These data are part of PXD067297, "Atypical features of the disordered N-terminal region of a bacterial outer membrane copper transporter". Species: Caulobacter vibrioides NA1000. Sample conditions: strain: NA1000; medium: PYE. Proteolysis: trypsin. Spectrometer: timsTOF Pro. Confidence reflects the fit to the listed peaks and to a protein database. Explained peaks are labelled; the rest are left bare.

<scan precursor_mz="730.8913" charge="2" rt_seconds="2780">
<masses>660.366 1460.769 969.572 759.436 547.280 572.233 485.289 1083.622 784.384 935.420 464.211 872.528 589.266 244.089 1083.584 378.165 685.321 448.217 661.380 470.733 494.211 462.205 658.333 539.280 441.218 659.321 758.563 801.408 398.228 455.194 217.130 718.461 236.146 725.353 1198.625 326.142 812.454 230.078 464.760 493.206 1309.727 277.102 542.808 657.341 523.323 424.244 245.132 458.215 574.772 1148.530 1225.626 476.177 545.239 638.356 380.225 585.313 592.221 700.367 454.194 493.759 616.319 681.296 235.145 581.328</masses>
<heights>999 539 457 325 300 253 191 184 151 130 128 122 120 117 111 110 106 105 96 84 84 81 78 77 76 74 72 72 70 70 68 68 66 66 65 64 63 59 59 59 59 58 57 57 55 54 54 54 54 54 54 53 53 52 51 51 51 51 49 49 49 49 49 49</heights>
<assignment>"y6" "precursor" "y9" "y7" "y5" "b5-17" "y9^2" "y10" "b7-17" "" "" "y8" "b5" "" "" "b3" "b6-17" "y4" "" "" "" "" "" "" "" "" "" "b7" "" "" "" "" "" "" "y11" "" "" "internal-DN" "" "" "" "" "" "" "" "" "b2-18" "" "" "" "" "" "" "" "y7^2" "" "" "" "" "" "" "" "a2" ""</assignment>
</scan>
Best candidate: YVDNPLVIVTDGR - 0.99
Elemental formula: C65H105N17O21
Monoisotopic mass: 1459.7671 Da
Matched intensity: 59%
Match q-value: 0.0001
From protein: L-lysine/L-arginine carboxypeptidase (CCNA_02754, A0A0H3CAM5)
Location: 48-60
Measured neutral mass: 1459.768 Da